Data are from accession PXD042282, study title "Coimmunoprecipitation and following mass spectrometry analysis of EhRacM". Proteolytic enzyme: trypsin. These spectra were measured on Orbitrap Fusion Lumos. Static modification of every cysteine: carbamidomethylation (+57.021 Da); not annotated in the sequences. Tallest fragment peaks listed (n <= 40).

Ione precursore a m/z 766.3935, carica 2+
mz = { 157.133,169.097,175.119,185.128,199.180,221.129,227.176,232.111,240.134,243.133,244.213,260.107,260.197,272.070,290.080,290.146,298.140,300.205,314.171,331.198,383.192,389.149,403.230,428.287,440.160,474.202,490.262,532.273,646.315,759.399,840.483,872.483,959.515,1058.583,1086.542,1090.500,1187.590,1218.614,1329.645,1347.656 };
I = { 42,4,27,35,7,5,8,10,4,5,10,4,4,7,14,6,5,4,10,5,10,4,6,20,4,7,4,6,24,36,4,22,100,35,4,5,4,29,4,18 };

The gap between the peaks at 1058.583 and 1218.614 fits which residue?
The gap comes to 160.031. The residue that fits is cysteine (C) with carbamidomethylation, residue mass 160.031.

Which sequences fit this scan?
ALECVSLLNEIDR, secure

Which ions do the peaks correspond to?
157.133: a2 | 175.119: y1 | 185.128: b2 | 199.180: LL-CO internal | 227.176: LL internal | 232.111: CV-CO internal | 243.133: LE internal | 260.107: CV internal | 272.070: EC-H2O internal | 290.080: EC internal | 290.146: y2 | 314.171: b3 | 389.149: ECV internal | 403.230: y3 | 474.202: b4 | 532.273: y4 | 646.315: y5 | 759.399: y6 | 872.483: y7 | 959.515: y8 | 1058.583: y9 | 1218.614: y10 | 1329.645: y11-H2O | 1347.656: y11

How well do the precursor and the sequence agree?
The error is +0.8 ppm, given a calculated m/z of 766.3929.

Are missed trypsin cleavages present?
No site was missed.